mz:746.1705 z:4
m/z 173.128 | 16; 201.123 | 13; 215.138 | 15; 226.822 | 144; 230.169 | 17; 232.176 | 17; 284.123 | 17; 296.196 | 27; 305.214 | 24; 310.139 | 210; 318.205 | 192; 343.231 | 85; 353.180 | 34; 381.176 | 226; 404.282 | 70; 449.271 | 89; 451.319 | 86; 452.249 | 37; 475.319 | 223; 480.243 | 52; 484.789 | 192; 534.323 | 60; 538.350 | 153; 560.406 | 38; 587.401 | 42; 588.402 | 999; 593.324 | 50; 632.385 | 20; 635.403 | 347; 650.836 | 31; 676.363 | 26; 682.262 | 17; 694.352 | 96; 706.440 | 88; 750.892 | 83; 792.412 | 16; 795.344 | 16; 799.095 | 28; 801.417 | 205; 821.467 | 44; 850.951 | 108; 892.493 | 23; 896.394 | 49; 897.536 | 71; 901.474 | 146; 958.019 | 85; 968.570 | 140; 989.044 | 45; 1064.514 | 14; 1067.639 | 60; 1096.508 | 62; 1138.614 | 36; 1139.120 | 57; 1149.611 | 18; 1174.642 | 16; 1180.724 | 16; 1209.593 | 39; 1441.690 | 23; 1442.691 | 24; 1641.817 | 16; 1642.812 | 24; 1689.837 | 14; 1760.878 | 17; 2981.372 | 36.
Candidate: (+304.21)-VALPPDAVLTVTLSDASLADAPSK(+304.21) and a sodium ion in place of a proton (+21.982 Da), position not fixed by the fragments, high
Observed mass: 2980.653 Da
Peak labels:
- 588.40: b3
- 635.40: y3
- 381.18: internal PPDA
- 475.32: b2
- 310.14: internal PPD
- 801.42: y13++
- 318.21: y3++
- 538.35: y2
- 901.47: y15++
- 968.57: b7
- 850.95: y14++
- 694.35: y11++
- 706.44: y4
- 451.32: y1
- 958.02: y16++
- 750.89: y12++
- 897.54: b6
- 404.28: b1
- 1067.64: b8
- 480.24: internal PPDAV
- 593.32: internal PPDAVL
- 821.47: y5
- 560.41: a3
- 650.84: y10++
- 305.21: intact tag
- 284.12: internal PDA
- 792.41: y13-H2O++
- 173.13: internal TV-CO
- 1180.72: b9
- 215.14: internal LT
- 201.12: internal TV

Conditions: Proteolysis was carried out with trypsin. MS instrument: Orbitrap Fusion Lumos.